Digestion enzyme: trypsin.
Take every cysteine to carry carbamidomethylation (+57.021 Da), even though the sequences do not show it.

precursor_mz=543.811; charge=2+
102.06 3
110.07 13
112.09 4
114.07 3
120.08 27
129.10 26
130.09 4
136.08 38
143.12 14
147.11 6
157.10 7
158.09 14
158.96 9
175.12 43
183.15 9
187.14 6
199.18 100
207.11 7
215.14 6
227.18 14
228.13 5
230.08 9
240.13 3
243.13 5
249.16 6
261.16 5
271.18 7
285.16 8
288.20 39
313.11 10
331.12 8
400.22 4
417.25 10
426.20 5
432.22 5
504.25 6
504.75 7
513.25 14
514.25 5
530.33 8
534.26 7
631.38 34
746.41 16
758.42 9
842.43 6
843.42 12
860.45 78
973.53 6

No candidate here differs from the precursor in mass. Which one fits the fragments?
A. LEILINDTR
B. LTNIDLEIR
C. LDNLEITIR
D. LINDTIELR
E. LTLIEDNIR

It's D: LINDTIELR.

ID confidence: secure
Fragment matches: {"102.06": "imm E", "112.09": "imm R-NH3", "158.09": "y1-NH3", "175.12": "y1", "187.14": "internal-TI-CO", "199.18": "a2", "215.14": "internal-TI", "227.18": "b2", "228.13": "internal-IN", "230.08": "internal-ND", "243.13": "internal-IE", "271.18": "y2-NH3", "288.20": "y2", "313.11": "internal-NDT-H2O", "331.12": "internal-NDT", "400.22": "y3-NH3", "417.25": "y3", "530.33": "y4", "631.38": "y5", "746.41": "y6", "842.43": "y7-H2O", "843.42": "y7-NH3", "860.45": "y7", "973.53": "y8"}